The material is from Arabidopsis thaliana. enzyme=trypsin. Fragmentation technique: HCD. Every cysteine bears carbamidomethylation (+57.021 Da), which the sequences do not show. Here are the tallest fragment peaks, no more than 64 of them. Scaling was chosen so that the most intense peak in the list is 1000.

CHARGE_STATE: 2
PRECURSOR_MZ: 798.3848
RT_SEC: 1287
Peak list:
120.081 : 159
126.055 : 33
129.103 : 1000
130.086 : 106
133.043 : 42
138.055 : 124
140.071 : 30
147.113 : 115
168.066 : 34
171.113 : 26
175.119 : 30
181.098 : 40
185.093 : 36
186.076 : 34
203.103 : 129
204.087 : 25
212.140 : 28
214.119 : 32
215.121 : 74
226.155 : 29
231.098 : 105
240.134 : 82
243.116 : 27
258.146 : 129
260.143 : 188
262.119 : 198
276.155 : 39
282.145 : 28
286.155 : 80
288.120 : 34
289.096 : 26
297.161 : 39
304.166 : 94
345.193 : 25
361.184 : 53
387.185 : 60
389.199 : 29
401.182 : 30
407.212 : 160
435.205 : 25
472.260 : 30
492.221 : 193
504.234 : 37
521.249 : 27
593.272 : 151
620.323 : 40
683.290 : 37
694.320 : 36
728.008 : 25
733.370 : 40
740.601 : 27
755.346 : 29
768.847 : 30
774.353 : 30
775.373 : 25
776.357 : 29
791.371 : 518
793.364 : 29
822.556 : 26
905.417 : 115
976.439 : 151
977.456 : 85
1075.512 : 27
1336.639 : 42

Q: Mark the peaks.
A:
147.11,y1 +K
435.21,y3 +CQ
492.22,y4 +G
593.27,y5 +T
694.32,y6 +T
791.37,y7 +P
905.42,y8 +N
976.44,y9 +A
1075.51,y10 +V
1336.64,y12 +FN
260.14,b2 +MK
407.21,b3 +F
521.25,b4 +N
620.32,b5 +V
129.10,y1-H2O
130.09,y1-NH3
258.15,y2-NH3
774.35,y7-NH3
387.19,y7-H2O++
243.12,b2-NH3
389.20,b3-H2O
504.23,b4-NH3
171.11,internal VA
185.09,internal TT-H2O
203.10,internal TT
214.12,internal NV
262.12,internal FN
289.10,internal CQ
120.08,F immonium
133.04,C(cam) immonium

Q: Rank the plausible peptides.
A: MKFNVANPTTGCQK - near certain

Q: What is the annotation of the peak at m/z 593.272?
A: Peak m/z 593.272 -> y5: the last 5 residues (TGCQK), charge 1+.

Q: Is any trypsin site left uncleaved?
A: 1 left uncut: after K2.